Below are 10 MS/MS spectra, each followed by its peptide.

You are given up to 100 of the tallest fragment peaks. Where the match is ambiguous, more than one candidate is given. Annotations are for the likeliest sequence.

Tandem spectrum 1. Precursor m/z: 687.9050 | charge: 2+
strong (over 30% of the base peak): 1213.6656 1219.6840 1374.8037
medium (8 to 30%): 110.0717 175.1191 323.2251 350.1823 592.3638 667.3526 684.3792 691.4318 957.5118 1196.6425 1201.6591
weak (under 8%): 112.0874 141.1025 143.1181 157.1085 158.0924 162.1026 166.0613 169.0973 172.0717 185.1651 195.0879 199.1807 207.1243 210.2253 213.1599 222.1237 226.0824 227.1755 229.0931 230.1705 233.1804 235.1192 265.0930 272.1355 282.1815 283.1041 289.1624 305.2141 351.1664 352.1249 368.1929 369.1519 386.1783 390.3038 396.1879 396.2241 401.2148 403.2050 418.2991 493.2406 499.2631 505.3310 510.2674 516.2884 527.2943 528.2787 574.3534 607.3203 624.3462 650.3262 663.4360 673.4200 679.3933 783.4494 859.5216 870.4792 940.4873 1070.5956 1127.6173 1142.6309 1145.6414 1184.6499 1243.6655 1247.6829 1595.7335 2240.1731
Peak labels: precursor+ = 1374.8037 | y9+ = 957.5118 | y6+ = 684.3792 | b4+ = 691.4318 | y1+ = 175.1191 | y6-NH3+ = 667.3526 | b3+ = 592.3638 | b1+ = 418.2991 | a1+ = 390.3038 | b6+ = 859.5216 | y3-NH3+ = 386.1783 | whole tag = 305.2141 | y2-NH3+ = 272.1355 | b3-H2O+ = 574.3534 | y8+ = 870.4792 | b2+ = 505.3310 | internal PAIN = 396.2241 | y7+ = 783.4494 | a4+ = 663.4360 | R-NH3 immonium = 112.0874 | y1-NH3+ = 158.0924 | internal PAI = 282.1815 | y3+ = 403.2050 | y2+ = 289.1624 | internal PAINN = 510.2674 | b4-H2O+ = 673.4200 | y4+ = 516.2884 | precursor-NH3++ = 679.3933 | y4-NH3+ = 499.2631 | y9-NH3+ = 940.4873 | y1-H2O+ = 157.1085
Peptide candidates:
1. (tmtpro)-ISSVPAINNR (0.99)
Modifications: a TMTpro tag on the N-terminus
Calculated monoisotopic mass: 1373.7952 Da
Error: +0.2 ppm
From protein: Prolargin (PRELP, P51888)
Precursor neutral mass: 1373.795 Da

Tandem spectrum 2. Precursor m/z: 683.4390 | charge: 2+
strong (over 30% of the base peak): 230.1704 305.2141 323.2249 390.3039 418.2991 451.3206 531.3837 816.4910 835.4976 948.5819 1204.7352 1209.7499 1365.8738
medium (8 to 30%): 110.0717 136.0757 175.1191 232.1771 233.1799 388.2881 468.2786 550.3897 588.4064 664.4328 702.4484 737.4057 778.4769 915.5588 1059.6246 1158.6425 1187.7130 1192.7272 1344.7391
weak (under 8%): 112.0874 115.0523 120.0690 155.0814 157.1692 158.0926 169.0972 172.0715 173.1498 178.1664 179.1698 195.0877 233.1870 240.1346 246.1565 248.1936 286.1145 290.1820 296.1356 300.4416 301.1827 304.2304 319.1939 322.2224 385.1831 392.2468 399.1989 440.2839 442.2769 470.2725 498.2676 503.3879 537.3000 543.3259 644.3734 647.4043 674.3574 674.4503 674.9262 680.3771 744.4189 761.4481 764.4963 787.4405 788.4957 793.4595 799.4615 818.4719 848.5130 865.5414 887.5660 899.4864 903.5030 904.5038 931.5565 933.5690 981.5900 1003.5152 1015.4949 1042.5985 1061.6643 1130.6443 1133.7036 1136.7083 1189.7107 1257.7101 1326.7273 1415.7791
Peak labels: b1+ = 418.2991 | y1+ = 451.3206 | precursor+ = 1365.8738 | whole tag = 305.2141 | a1+ = 390.3039 | b5+ = 816.4910 | b2+ = 531.3837 | y5+ = 835.4976 | y6+ = 948.5819 | b6+ = 915.5588 | y3+ = 664.4328 | y2+ = 550.3897 | b4+ = 702.4484 | b3+ = 588.4064 | y4+ = 778.4769 | a6+ = 887.5660 | y6-NH3+ = 931.5565 | a5+ = 788.4957 | precursor-NH3++ = 674.9262 | y5-NH3+ = 818.4719 | internal GNN = 286.1145 | a2+ = 503.3879 | internal IGNN = 399.1989 | y3-NH3+ = 647.4043 | internal GNNV = 385.1831 | b5-NH3+ = 799.4615 | a4+ = 674.4503 | y4-NH3+ = 761.4481
Peptide candidates:
1. (tmtpro)-IIGNNVK(tmtpro) (0.99)
Modifications: a TMTpro tag on the N-terminus and a TMTpro tag on K7
Calculated monoisotopic mass: 1364.8637 Da
Error: -0.2 ppm
From protein: Glycerol-3-phosphate dehydrogenase 1-like protein (GPD1L, Q8N335)
Precursor neutral mass: 1364.863 Da

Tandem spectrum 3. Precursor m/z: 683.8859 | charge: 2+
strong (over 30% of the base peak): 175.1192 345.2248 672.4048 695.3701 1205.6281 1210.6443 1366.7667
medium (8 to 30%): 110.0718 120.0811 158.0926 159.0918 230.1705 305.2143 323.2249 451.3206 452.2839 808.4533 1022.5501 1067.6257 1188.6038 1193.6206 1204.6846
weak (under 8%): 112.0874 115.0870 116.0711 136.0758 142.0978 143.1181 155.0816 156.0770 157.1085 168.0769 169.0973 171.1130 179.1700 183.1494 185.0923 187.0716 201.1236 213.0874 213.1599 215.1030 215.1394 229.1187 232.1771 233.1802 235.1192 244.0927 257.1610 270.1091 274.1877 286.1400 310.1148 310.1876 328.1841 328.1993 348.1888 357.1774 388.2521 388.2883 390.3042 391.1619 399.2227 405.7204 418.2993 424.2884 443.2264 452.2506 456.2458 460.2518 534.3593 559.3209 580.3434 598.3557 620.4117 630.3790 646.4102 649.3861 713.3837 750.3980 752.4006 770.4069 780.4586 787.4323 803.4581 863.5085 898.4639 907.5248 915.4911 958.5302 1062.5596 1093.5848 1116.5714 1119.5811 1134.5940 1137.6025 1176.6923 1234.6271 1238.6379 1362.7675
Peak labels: y3+ = 345.2248 | y1+ = 175.1192 | y6+ = 672.4048 | precursor+ = 1366.7667 | b3+ = 695.3701 | b4+ = 808.4533 | b6+ = 1022.5501 | F immonium = 120.0811 | whole tag = 305.2143 | b1+ = 452.2839 | y1-NH3+ = 158.0926 | y4+ = 460.2518 | y7+ = 787.4323 | y2-NH3+ = 257.1610 | b2+ = 580.3434 | a1+ = 424.2884 | y4-NH3+ = 443.2264 | y8+ = 915.4911 | y2+ = 274.1877 | b7+ = 1093.5848 | R-NH3 immonium = 112.0874 | internal QDL = 357.1774 | y5+ = 559.3209 | b5+ = 907.5248 | y3-NH3+ = 328.1993 | internal VDA = 286.1400 | y1-H2O+ = 157.1085 | internal LVDA = 399.2227 | a4+ = 780.4586 | y8-NH3+ = 898.4639 | y7-NH3+ = 770.4069 | internal QDLV = 456.2458
Peptide candidates:
1. (tmtpro)-FQDLVDAVR (0.99)
Modifications: a TMTpro tag on the N-terminus
Calculated monoisotopic mass: 1365.7577 Da
Error: -0.3 ppm
From protein: Thrombospondin-1 (THBS1, P07996)
Precursor neutral mass: 1365.757 Da

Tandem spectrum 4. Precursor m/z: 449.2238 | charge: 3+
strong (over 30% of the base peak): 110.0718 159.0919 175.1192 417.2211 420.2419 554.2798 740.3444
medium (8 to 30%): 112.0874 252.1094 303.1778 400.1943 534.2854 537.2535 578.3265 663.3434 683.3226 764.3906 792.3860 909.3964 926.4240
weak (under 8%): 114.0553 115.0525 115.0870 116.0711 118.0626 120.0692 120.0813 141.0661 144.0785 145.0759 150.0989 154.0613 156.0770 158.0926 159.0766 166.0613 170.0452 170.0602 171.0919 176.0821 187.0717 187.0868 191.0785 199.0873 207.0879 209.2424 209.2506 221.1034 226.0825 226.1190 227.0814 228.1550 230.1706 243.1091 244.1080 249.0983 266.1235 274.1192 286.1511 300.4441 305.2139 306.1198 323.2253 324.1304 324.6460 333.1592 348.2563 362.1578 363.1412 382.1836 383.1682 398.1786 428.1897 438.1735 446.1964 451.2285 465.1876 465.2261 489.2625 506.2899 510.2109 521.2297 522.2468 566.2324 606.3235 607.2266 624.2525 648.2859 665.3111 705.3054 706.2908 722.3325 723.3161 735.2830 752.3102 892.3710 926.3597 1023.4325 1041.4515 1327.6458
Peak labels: H immonium = 110.0718 | y4+ = 554.2798 | W immonium = 159.0919 | b1+ = 420.2419 | y3+ = 417.2211 | y6+ = 740.3444 | y1+ = 175.1192 | y7+ = 926.4240 | y7-NH3+ = 909.3964 | b3+ = 663.3434 | y2+ = 303.1778 | b4+ = 792.3860 | y5+ = 683.3226 | y3-NH3+ = 400.1943 | a2+ = 578.3265 | a4+ = 764.3906 | R-NH3 immonium = 112.0874 | internal HN = 252.1094 | y4-NH3+ = 537.2535 | y2-NH3+ = 286.1511 | b2+ = 606.3235 | y6-NH3+ = 723.3161 | whole tag = 305.2139 | y1-NH3+ = 158.0926 | internal NQ = 243.1091 | y5-H2O++ = 333.1592 | y6-H2O+ = 722.3325 | internal GEH = 324.1304 | y5-H2O+ = 665.3111 | internal GE = 187.0717 | internal WG = 244.1080 | internal GEH-H2O = 306.1198 | internal GEHN = 438.1735 | internal WGEH = 510.2109 | b5++ = 465.2261 | b6++ = 522.2468 | internal GE-CO = 159.0766
Peptide candidates:
1. (tmtpro)-DWGEHNQR (0.99)
Modifications: a TMTpro tag on the N-terminus
Calculated monoisotopic mass: 1344.6496 Da
Error: +0.0 ppm
From protein: Scaffold attachment factor B2 (SAFB2, Q14151)
Precursor neutral mass: 1344.650 Da

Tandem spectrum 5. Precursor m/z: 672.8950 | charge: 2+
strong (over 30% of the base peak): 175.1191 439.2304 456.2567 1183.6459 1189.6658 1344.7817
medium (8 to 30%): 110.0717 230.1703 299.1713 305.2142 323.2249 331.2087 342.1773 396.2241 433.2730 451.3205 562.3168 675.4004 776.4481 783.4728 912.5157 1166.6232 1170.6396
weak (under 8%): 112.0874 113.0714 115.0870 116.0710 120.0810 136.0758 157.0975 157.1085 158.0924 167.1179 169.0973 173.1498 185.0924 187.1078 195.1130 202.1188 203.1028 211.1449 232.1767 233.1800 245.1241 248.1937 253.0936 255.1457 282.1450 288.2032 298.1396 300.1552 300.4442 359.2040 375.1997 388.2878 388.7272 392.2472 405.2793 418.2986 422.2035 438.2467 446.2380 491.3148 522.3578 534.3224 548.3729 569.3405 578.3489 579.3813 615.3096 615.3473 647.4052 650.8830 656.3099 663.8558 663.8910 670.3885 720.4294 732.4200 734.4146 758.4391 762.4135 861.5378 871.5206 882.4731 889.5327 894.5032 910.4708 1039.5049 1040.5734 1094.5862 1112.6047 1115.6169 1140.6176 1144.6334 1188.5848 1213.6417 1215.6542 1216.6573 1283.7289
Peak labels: precursor+ = 1344.7817 | y4+ = 456.2567 | y1+ = 175.1191 | y4-NH3+ = 439.2304 | b4+ = 776.4481 | y7+ = 783.4728 | whole tag = 305.2142 | b2+ = 562.3168 | b3+ = 675.4004 | y3-NH3+ = 342.1773 | b1+ = 433.2730 | y8+ = 912.5157 | b5+ = 889.5327 | b4-H2O+ = 758.4391 | y5+ = 569.3405 | y1-NH3+ = 158.0924 | y6+ = 670.3885 | y4-H2O+ = 438.2467 | b5-H2O+ = 871.5206 | R-NH3 immonium = 112.0874 | y3+ = 359.2040 | a1+ = 405.2793 | a2+ = 534.3224 | y1-H2O+ = 157.1085 | a5+ = 861.5378 | internal PPS = 282.1450 | y8-H2O+ = 894.5032 | precursor-H2O++ = 663.8910 | y2-NH3+ = 245.1241 | a3+ = 647.4052
Peptide candidates:
1. (tmtpro)-QEITLPPSR (0.99)
Modifications: a TMTpro tag on the N-terminus
Calculated monoisotopic mass: 1343.7734 Da
Error: +1.6 ppm
From protein: Cell surface glycoprotein MUC18 (MCAM, P43121)
Precursor neutral mass: 1343.775 Da

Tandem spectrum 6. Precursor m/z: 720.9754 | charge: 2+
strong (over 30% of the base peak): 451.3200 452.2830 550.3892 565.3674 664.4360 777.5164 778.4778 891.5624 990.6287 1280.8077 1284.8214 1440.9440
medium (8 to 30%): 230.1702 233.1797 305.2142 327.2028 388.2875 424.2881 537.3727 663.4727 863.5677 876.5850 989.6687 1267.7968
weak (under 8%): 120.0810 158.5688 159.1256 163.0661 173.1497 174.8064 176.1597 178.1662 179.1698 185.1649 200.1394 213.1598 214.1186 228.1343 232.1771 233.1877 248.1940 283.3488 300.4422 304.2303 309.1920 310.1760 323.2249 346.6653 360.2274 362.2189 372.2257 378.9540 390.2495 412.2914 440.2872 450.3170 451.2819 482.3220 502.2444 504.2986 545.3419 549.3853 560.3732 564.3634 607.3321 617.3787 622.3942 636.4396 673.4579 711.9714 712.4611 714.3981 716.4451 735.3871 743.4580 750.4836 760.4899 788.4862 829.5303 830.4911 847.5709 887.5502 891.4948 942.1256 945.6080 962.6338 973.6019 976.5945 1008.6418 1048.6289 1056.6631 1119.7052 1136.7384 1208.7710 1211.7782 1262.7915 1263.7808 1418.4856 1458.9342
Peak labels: b1+ = 452.2830 | b2+ = 565.3674 | y1+ = 451.3200 | b4+ = 778.4778 | precursor+ = 1440.9440 | b3+ = 664.4360 | b5+ = 891.5624 | y4+ = 777.5164 | y2+ = 550.3892 | b6+ = 990.6287 | a1+ = 424.2881 | whole tag = 305.2142 | y3+ = 663.4727 | y5+ = 876.5850 | y6+ = 989.6687 | internal LVN = 327.2028 | a2+ = 537.3727 | a5+ = 863.5677 | a4+ = 750.4836 | a3+ = 636.4396 | y4-NH3+ = 760.4899 | precursor-NH3++ = 712.4611 | internal VN = 214.1186 | internal LVNL = 440.2872 | internal NL = 228.1343 | F immonium = 120.0810 | a6+ = 962.6338 | b6-NH3+ = 973.6019 | internal NL-CO = 200.1394 | internal LV = 213.1598 | precursor-H2O++ = 711.9714 | internal LV-CO = 185.1649
Peptide candidates:
1. (tmtpro)-FLVNLVK(tmtpro) (0.99)
Modifications: a TMTpro tag on the N-terminus and a TMTpro tag on K7
Calculated monoisotopic mass: 1439.9361 Da
Error: +0.1 ppm
From protein: Afamin (AFM, P43652)
Precursor neutral mass: 1439.936 Da

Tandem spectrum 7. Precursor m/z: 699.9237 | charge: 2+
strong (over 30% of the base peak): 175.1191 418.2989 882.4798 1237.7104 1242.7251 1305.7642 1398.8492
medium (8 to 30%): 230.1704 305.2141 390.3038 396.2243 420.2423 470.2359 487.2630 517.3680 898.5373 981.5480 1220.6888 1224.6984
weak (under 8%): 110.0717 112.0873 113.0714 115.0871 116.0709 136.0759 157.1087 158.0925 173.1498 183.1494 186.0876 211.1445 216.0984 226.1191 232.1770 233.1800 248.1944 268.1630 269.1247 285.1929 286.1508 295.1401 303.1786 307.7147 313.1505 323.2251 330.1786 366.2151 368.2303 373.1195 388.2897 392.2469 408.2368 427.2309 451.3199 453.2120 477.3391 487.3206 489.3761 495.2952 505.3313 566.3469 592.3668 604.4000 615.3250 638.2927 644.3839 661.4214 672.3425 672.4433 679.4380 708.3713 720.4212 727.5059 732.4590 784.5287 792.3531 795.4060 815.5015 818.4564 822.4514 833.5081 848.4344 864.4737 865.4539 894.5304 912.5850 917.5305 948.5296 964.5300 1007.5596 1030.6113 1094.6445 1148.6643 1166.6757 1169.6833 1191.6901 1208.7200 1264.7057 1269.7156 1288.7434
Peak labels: y8+ = 882.4798 | y1+ = 175.1191 | precursor+ = 1398.8492 | b1+ = 418.2989 | b2+ = 517.3680 | y9+ = 981.5480 | y4-NH3+ = 470.2359 | a1+ = 390.3038 | whole tag = 305.2141 | y4+ = 487.2630 | internal PIGQ = 396.2243 | y8-NH3+ = 865.4539 | y1-NH3+ = 158.0925 | y6+ = 672.3425 | b6+ = 912.5850 | R-NH3 immonium = 112.0873 | internal QPS = 313.1505 | internal QPS-H2O = 295.1401 | b4+ = 727.5059 | y2-NH3+ = 286.1508 | b5+ = 784.5287 | y2+ = 303.1786 | y9-NH3+ = 964.5300 | y1-H2O+ = 157.1087 | y5+ = 615.3250 | y8-H2O+ = 864.4737 | a2+ = 489.3761
Peptide candidates:
1. (tmtpro)-IVPIGQPSQR (0.99)
Modifications: a TMTpro tag on the N-terminus
Calculated monoisotopic mass: 1397.8315 Da
Error: +0.9 ppm
From protein: Tensin-1 (TNS1, Q9HBL0)
Precursor neutral mass: 1397.833 Da

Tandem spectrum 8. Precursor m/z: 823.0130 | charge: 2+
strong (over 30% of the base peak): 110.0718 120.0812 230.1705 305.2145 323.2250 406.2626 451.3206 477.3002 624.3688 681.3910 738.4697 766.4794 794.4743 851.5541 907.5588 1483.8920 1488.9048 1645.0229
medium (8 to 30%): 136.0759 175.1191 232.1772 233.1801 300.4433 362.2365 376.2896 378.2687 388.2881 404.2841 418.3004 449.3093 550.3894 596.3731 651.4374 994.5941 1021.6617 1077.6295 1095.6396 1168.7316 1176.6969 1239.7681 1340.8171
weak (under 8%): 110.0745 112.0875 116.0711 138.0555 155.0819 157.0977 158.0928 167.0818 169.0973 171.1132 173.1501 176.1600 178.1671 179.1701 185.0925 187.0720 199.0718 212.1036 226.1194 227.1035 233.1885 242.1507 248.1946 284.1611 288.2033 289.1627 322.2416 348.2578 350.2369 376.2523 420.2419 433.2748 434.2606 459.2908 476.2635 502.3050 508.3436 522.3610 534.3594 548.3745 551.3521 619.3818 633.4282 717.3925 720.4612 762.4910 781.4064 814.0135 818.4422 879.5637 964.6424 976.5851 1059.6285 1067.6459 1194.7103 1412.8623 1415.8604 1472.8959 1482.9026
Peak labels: y1+ = 451.3206 | precursor+ = 1645.0229 | b5+ = 794.4743 | b4+ = 681.3910 | y4+ = 738.4697 | whole tag = 305.2145 | b6+ = 907.5588 | b2+ = 477.3002 | b1+ = 406.2626 | y5+ = 851.5541 | b3+ = 624.3688 | a5+ = 766.4794 | F immonium = 120.0812 | y2+ = 550.3894 | b8-H2O+ = 1077.6295 | y7+ = 1021.6617 | y3+ = 651.4374 | b7+ = 994.5941 | y8+ = 1168.7316 | a3+ = 596.3731 | b9-H2O+ = 1176.6969 | b8+ = 1095.6396 | a2+ = 449.3093 | y9+ = 1239.7681 | a1+ = 378.2687 | b2-H2O+ = 459.2908 | b7-H2O+ = 976.5851 | b9+ = 1194.7103 | a6+ = 879.5637 | y6+ = 964.6424 | precursor-H2O++ = 814.0135 | y4-H2O+ = 720.4612 | a8+ = 1067.6459 | internal GI = 171.1132 | y3-H2O+ = 633.4282
Peptide candidates:
1. (tmtpro)-TAFGIISTVK(tmtpro) (0.99)
Modifications: a TMTpro tag on the N-terminus and a TMTpro tag on K10
Calculated monoisotopic mass: 1644.0107 Da
Error: +0.4 ppm
From protein: Ribonuclease P protein subunit p30 (RPP30, P78346)
Precursor neutral mass: 1644.011 Da

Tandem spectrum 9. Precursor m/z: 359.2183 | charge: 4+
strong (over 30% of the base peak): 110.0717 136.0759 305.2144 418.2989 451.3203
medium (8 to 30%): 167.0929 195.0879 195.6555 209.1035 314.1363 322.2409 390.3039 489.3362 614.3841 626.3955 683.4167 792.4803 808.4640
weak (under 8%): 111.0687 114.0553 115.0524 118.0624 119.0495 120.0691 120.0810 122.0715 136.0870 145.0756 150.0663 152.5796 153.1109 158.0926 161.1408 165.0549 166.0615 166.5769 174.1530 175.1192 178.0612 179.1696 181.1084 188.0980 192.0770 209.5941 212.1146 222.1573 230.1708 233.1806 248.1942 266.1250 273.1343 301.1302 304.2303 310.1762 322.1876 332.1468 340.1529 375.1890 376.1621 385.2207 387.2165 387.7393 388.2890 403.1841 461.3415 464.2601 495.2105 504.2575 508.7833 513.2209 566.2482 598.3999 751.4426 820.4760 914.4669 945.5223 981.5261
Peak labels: H immonium = 110.0717 | Y immonium = 136.0759 | whole tag = 305.2144 | y1+ = 451.3203 | b1+ = 418.2989 | a5+ = 792.4803 | internal HG = 195.0879 | b2+ = 489.3362 | y2+ = 614.3841 | internal HG-CO = 167.0929 | a1+ = 390.3039 | b3+ = 626.3955 | b4+ = 683.4167 | internal AH = 209.1035 | y4+ = 808.4640 | a3+ = 598.3999 | y3+ = 751.4426 | internal AHG = 266.1250 | y5+ = 945.5223 | b5+ = 820.4760 | internal HGH = 332.1468 | internal HY-CO = 273.1343 | internal AH-CO = 181.1084 | internal HY = 301.1302 | internal AHGH = 403.1841 | a2+ = 461.3415 | internal HGHY = 495.2105 | y6++ = 508.7833
Peptide candidates:
1. (tmtpro)-IAHGHYK(tmtpro) (0.99)
Modifications: a TMTpro tag on the N-terminus and a TMTpro tag on K7
Calculated monoisotopic mass: 1432.8436 Da
Error: +0.3 ppm
From protein: C4b-binding protein alpha chain (C4BPA, P04003)
Precursor neutral mass: 1432.844 Da

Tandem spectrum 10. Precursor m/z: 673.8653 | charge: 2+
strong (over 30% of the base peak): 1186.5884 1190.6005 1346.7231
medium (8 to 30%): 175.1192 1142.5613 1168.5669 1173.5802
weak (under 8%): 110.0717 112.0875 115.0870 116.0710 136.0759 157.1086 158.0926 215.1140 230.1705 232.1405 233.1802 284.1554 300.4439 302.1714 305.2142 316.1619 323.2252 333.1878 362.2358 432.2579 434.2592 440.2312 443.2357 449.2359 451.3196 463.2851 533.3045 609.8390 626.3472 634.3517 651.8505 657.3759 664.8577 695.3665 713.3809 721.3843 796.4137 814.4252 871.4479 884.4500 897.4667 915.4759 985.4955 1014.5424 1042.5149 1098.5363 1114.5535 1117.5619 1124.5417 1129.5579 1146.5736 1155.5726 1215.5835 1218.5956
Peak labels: precursor+ = 1346.7231 | y1+ = 175.1192 | y1-NH3+ = 158.0926 | b6-H2O+ = 897.4667 | b6+ = 915.4759 | y3-NH3+ = 316.1619 | b4+ = 713.3809 | b3+ = 626.3472 | y7+ = 721.3843 | R-NH3 immonium = 112.0875 | y3+ = 333.1878 | b2+ = 463.2851 | whole tag = 305.2142 | y2+ = 232.1405 | b1+ = 362.2358 | y8+ = 884.4500 | y5+ = 533.3045 | y4+ = 432.2579 | precursor-H2O++ = 664.8577 | y9+ = 985.4955 | b5+ = 814.4252 | y2-NH3+ = 215.1140 | Y immonium = 136.0759 | b5-H2O+ = 796.4137 | y6+ = 634.3517 | b7+ = 1014.5424 | b4-H2O+ = 695.3665 | y1-H2O+ = 157.1086
Peptide candidates:
1. (tmtpro)-GTYSTTVTGR (0.99)
Modifications: a TMTpro tag on the N-terminus
Calculated monoisotopic mass: 1345.7162 Da
Error: -0.1 ppm
From protein: Apolipoprotein(a) (LPA, P08519)
Precursor neutral mass: 1345.716 Da

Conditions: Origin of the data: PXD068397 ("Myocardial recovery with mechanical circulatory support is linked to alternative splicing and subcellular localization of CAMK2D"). Sampled organism(s): Homo sapiens. The digest was prepared with trypsin. The measurements were made on Q Exactive HF-X. Fragment peaks have been charge-reduced to 1+ wherever their charge could be determined.